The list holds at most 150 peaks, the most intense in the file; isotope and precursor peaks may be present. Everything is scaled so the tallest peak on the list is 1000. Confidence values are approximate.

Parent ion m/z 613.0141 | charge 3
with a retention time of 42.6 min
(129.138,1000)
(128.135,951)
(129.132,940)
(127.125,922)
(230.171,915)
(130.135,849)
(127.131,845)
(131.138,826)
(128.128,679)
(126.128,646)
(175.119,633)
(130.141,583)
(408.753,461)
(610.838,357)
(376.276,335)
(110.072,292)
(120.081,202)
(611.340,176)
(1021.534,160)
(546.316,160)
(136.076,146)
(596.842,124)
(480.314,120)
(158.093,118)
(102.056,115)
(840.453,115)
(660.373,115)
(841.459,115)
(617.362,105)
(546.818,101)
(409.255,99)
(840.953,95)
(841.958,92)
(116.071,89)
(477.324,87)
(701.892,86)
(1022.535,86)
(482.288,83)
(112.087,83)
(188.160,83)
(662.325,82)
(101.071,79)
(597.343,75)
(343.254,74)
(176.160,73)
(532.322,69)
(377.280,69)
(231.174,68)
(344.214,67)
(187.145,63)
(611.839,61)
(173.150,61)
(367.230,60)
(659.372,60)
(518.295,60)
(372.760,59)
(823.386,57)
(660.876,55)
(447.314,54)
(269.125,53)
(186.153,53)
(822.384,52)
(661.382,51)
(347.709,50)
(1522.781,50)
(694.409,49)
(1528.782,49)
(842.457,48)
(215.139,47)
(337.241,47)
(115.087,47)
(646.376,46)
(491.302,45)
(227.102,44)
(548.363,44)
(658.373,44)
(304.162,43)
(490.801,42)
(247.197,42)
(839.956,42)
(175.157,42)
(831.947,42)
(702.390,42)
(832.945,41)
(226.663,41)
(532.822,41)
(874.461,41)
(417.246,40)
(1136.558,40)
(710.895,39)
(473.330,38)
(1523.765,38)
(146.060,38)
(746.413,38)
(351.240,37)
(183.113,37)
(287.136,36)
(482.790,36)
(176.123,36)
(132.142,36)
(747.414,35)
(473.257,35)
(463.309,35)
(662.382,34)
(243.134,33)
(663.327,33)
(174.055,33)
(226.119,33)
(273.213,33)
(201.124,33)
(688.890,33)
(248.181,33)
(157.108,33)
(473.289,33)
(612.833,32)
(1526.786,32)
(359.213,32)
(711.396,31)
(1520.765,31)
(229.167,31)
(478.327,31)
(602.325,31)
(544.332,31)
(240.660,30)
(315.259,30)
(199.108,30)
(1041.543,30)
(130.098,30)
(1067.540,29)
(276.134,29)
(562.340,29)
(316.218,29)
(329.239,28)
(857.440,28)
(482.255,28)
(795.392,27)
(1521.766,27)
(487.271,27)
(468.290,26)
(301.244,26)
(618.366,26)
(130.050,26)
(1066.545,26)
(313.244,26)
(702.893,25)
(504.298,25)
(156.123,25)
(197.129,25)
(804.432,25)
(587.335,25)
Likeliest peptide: [+229.1629]-NK[+229.1629]DFQEVTLER
Probability: 0.99
Alternatives: none found
Mods: a TMT 6/10/11-plex tag on the N-terminus and a TMT 6/10/11-plex tag on K2
Elemental formula: C75[13C]8H135N19[15N]2O25
Intensity explained: 72%
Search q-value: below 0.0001
Protein: Cytosolic iron-sulfur assembly component 3 (Ciao3, Q7TMW6)
Residues: 346-356
Protein's organism: Mus musculus
Observed mass: 1836.020 Da
Ions assigned:
y1	175.119
y2	304.162
y3	417.246
y4	518.295
y5	617.362
y7	874.461
y8	1021.534
y9	1136.558
b1	344.214
b2++	351.240
b3++	408.753
b4++	482.288
b5++	546.316
b6++	610.838
b7++	660.373
b8++	710.895
y1-H2O	157.108
y1-NH3	158.093
y2-NH3	287.136
y7-NH3	857.440
b6-NH3++	602.325
b8-H2O++	701.892
a1	316.218
imm(Q)	101.071
imm(E)	102.056
imm(R-NH3)	112.087
imm(F)	120.081
tag ion	230.171
reporter ion	126.128
reporter ion	127.125
reporter ion	127.131
reporter ion	128.128
reporter ion	128.135
reporter ion	129.132
reporter ion	129.138
reporter ion	130.135
reporter ion	130.141
reporter ion	131.138
reporter ion isotope	132.142
y1 isotope	176.123
tag ion isotope	231.174
b3++ isotope	409.255
b4++ isotope	482.790
b5++ isotope	546.818
b6++ isotope	611.340
b6++ 2nd isotope	611.839
y5 isotope	618.366
b7++ isotope	660.876
b7++ 2nd isotope	661.382
b8-H2O++ isotope	702.390
b8-H2O++ 2nd isotope	702.893
b8++ isotope	711.396
y8 isotope	1022.535

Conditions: The origin of the sample is Mus musculus. Sample details: material: skeletal muscle. The proteins underwent trypsin digestion. What were the spectra measured on? Q Exactive HF.